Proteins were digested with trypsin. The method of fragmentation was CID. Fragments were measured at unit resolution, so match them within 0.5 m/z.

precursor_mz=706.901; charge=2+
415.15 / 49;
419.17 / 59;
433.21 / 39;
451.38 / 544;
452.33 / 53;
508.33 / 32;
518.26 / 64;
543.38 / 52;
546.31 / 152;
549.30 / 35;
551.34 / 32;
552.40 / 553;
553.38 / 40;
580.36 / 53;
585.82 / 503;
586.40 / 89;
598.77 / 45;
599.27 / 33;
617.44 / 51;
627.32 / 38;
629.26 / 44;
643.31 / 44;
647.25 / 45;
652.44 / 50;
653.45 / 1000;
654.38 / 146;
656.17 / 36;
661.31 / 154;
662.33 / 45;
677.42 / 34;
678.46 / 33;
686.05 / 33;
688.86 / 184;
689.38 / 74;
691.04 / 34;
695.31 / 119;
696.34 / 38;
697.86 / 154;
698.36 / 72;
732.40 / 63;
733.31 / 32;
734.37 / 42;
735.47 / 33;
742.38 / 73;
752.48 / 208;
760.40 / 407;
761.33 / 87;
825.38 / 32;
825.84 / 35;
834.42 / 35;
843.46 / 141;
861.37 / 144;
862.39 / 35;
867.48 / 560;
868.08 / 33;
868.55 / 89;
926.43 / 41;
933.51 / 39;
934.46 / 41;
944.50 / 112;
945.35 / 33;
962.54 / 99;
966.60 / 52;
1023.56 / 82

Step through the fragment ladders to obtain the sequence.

The precursor at m/z 706.901, charge 2+, has a neutral mass of 1411.787 Da.

We read the y series from the C-terminus, starting from water plus a proton (19.018):
y1 451.38: +432.36 = K(+304.21)
y2 552.40: +101.02 = T
y3 653.45: +101.05 = T
y4 752.48: +99.03 = V
y5 867.48: +115.00 = D
y6 966.60: +99.12 = V
y7 1023.56: +56.96 = G
MH+ - last y ion: 389.23 = a gap of unknown composition

b fragments, read from the N-terminus, starting with one proton (1.007):
b 546.31: +545.30 = a gap consistent with K(+304.21) + L/I
b 661.31: +115.00 = D
b 760.40: +99.09 = V
b 861.37: +100.97 = T
b 962.54: +101.17 = T
Subtract the last b ion from the whole peptide (MH+, less water): 432.24 = K(+304.21)

Combined: {389.23}GVDVTTK[TMTpro]. These steps give only the mass of each gap.

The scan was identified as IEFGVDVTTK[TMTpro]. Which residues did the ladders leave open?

389.23: IEF, 389.195 by calculation
Total: 1411.788 Da calculated, 1411.787 Da from the precursor.

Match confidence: confident, 99%
Peak annotations: 653.45 (y3); 867.48 (y5); 552.40 (y2); 451.38 (y1); 585.82 (y8^2+); 760.40 (b7); 752.48 (y4); 697.86 (precursor-18^2+); 661.31 (b6); 546.31 (b5); 654.38 (y3 isotope); 861.37 (b8); 843.46 (b8-18); 944.50 (b9-18); 962.54 (b9); 761.33 (b7 isotope); 1023.56 (y7); 742.38 (b7-18); 518.26 (a5); 732.40 (a7); 419.17 (a4); 452.33 (y1 isotope); 966.60 (y6); 662.33 (b6 isotope); 643.31 (b6-18); 934.46 (a9); 553.38 (y2 isotope); 862.39 (b8 isotope); 945.35 (b9-18 isotope)